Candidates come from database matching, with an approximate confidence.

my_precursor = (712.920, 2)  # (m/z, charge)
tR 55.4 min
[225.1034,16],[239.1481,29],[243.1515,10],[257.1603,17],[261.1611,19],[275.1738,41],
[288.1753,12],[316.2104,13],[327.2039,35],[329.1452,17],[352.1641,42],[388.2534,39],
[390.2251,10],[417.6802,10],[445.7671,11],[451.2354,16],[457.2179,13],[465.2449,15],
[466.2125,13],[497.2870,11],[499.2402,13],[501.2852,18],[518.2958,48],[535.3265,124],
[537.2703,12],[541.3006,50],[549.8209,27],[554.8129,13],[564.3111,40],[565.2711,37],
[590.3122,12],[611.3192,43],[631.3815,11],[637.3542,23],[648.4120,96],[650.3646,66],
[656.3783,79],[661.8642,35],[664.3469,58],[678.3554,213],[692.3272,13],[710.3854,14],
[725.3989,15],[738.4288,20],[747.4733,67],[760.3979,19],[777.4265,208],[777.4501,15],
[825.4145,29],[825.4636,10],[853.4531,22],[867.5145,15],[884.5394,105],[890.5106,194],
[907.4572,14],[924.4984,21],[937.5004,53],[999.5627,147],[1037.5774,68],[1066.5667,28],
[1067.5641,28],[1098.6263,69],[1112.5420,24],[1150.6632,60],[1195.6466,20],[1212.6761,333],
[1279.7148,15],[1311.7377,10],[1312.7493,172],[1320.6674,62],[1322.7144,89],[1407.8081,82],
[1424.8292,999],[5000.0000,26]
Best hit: IVNVDHVIFLQK
P(correct): 99%
Not ruled out: nothing close
Formula: C67H109N17O17
Monoisotopic mass: 1423.8187 Da
Matched intensity: 73%
Backbone bonds with an ion: 10 of 11
Order not shown by the fragments: Q11-K12
Peak annotations:
ion	m/z
y2	275.1738
y3	388.2534
y4	535.3265
y5	648.4120
y6	747.4733
y7	884.5394
y8	999.5627
y9	1098.6263
y9++	549.8209
y10	1212.6761
y11	1311.7377
y11++	656.3783
b3	327.2039
b5	541.3006
b6	678.3554
b7	777.4265
b8	890.5106
b8++	445.7671
b9	1037.5774
b10	1150.6632
y2-H2O	257.1603
y4-NH3	518.2958
y5-NH3	631.3815
y7-NH3	867.5145
y10-NH3	1195.6466
b7-NH3	760.3979
a6	650.3646
precursor	1424.8292
IF internal	261.1611
NVD internal	329.1452
VDH internal	352.1641
DHVI internal	465.2449
HVIF internal	497.2870

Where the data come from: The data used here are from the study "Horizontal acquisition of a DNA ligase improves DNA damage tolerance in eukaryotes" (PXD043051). The sample derives from Adineta vaga. Experimental condition: material: whole animal soluble protein extract. Peptides were produced with trypsin as the protease. MS instrument: timsTOF Pro.